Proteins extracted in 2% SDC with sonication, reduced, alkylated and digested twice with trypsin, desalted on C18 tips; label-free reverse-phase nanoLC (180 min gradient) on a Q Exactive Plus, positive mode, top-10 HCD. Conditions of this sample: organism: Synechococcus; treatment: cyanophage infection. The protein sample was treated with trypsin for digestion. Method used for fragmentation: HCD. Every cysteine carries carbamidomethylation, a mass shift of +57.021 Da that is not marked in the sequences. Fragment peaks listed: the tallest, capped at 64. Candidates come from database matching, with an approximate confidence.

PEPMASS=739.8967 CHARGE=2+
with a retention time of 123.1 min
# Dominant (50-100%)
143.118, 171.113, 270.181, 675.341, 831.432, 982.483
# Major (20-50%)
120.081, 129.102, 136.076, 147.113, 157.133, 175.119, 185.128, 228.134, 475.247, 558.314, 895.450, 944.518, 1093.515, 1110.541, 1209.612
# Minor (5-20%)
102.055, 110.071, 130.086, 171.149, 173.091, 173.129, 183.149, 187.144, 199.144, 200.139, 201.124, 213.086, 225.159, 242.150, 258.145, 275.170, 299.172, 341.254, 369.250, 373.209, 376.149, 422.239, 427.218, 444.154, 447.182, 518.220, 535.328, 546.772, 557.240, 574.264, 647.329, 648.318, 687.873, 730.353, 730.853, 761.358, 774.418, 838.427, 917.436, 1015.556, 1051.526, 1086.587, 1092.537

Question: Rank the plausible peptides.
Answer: AVVVQSGSSELFQK - confident

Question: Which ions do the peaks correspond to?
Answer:
  102.055 Imm-E
  120.081 Imm-F
  129.102 y1-18
  130.086 y1-17
  143.118 a2
  147.113 y1
  171.113 b2
  171.149 internal VV-28
  199.144 internal VV
  200.139 internal VQ-28
  228.134 internal VQ
  258.145 y2-17
  270.181 b3
  275.170 y2
  341.254 a4
  369.250 b4
  422.239 y3
  535.328 y4
  546.772 y10-18(2+)
  838.427 y7
  895.450 y8
  982.483 y9
  1092.537 y10-18
  1093.515 y10-17
  1110.541 y10
  1209.612 y11

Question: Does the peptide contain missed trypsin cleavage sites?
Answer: None.

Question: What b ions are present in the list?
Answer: b2, b3 and b4.

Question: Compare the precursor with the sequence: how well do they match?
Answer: +0.8 ppm, based on a calculated m/z of 739.8961.

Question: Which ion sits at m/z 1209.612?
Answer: m/z 1209.612: y11, the last 11 residues (VQSGSSELFQK), charge 1+.